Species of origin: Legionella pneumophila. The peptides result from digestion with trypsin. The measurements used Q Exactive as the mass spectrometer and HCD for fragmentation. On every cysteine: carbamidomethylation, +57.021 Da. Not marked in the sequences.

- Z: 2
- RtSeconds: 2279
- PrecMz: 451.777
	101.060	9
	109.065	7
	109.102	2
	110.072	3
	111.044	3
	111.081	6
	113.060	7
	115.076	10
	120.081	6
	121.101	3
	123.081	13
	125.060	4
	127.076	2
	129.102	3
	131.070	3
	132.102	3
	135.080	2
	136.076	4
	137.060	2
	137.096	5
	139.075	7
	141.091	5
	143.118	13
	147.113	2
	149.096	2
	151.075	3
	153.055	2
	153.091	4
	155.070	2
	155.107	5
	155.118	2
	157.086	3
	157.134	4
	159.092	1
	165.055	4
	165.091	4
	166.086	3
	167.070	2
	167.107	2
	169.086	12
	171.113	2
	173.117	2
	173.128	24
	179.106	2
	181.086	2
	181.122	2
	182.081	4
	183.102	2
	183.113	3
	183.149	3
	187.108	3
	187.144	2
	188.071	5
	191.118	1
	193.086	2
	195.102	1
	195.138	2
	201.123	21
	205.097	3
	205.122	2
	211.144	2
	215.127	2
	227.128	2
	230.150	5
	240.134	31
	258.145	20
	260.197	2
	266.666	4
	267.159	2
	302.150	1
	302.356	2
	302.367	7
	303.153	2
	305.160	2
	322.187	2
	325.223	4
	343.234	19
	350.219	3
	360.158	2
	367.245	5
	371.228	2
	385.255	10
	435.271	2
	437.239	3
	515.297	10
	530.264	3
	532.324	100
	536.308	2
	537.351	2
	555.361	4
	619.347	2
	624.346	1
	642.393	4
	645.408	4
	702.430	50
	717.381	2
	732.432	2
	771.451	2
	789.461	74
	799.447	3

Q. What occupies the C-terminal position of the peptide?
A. It is lysine (K).

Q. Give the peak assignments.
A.
mz,ion
789.46,y7
143.12,a2
530.26,b5
129.10,y1-H2O
171.11,b2
619.35,y5
732.43,y6
260.20,y2
147.11,y1

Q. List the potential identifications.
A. IGIDMLIK [90%]

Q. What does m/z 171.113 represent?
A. The signal at m/z 171.113 corresponds to b2, namely the first 2 residues (IG), charge 1+.

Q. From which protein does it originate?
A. Zn-dependent protease (C3928_06040, A0A2S6F2B7), residues 208 to 215; the same sequence is also encoded elsewhere (other genes: 4).